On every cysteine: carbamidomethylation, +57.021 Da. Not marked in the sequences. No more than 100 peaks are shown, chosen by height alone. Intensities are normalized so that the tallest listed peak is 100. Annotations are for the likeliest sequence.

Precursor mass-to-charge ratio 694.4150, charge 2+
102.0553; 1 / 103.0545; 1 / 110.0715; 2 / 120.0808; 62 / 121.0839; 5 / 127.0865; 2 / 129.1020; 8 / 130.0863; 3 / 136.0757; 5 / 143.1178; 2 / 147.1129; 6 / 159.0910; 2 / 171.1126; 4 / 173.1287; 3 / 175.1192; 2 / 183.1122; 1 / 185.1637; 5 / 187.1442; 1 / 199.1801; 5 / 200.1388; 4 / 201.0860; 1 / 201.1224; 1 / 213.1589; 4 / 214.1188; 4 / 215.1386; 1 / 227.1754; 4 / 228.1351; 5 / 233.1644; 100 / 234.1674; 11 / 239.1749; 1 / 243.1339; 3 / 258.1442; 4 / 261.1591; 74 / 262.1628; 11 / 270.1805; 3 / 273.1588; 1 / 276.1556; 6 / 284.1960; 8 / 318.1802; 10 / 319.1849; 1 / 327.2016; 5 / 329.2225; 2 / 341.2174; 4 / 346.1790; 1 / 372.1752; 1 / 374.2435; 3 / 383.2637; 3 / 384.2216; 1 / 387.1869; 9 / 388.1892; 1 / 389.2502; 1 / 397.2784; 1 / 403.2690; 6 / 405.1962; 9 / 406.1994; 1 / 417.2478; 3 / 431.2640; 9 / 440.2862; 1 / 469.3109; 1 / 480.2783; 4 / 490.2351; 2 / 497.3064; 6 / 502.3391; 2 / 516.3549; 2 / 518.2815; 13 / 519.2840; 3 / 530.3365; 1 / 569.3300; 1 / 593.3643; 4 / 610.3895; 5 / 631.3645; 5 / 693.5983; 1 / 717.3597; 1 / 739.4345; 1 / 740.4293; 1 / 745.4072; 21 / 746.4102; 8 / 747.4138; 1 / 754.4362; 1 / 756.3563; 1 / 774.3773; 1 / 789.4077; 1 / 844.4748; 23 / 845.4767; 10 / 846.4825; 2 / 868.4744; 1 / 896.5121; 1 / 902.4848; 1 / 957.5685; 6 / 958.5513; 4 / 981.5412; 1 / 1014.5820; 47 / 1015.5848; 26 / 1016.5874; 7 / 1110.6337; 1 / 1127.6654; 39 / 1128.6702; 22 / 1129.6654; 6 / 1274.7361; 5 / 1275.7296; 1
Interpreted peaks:
imm(E) 102.0553
imm(F) 120.0808
imm(F) 13C 121.0839
y1-H2O 129.1020
y1-NH3 130.0863
internal LG-CO 143.1178
y1 147.1129
internal LG 171.1126
internal LV-CO 185.1637
internal II-CO 199.1801
internal NI-CO 200.1388
internal LV 213.1589
internal VN 214.1188
internal IE-CO 215.1386
internal II 227.1754
internal NI 228.1351
a2 233.1644
a2 13C 234.1674
internal IE 243.1339
y2-H2O 258.1442
b2 261.1591
b2 13C 262.1628
internal GLV 270.1805
y2 276.1556
internal LGL 284.1960
internal FLG 318.1802
internal FLG 13C 319.1849
internal LVN 327.2016
internal NII 341.2174
internal IEE 372.1752
b3 374.2435
internal LGLV 383.2637
internal GLVN 384.2216
y3-H2O 387.1869
y3-H2O 13C 388.1892
a4 403.2690
y3 405.1962
y3 13C 406.1994
b4 431.2640
internal LVNI 440.2862
y4 518.2815
y4 13C 519.2840
y5 631.3645
b7-NH3 740.4293
y6 745.4072
y6 13C 746.4102
y6 13C2 747.4138
y7 844.4748
y7 13C 845.4767
y7 13C2 846.4825
y8 957.5685
y9 1014.5820
y9 13C 1015.5848
y9 13C2 1016.5874
y10-NH3 1110.6337
y10 1127.6654
y10 13C 1128.6702
y10 13C2 1129.6654
y11 1274.7361
y11 13C 1275.7296
Call: IFLGLVNIIEEK
Chance of being right: 99%
Chemical formula: C66H110N14O18 | Calculated monoisotopic mass: 1386.8123 Da | Error: +2.3 ppm | Bonds covered: 11 of 11 | Taxon: Homo sapiens

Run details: The biological source of the sample is Homo sapiens. Sample details: strain: LoVo. Acquired with HCD fragmentation.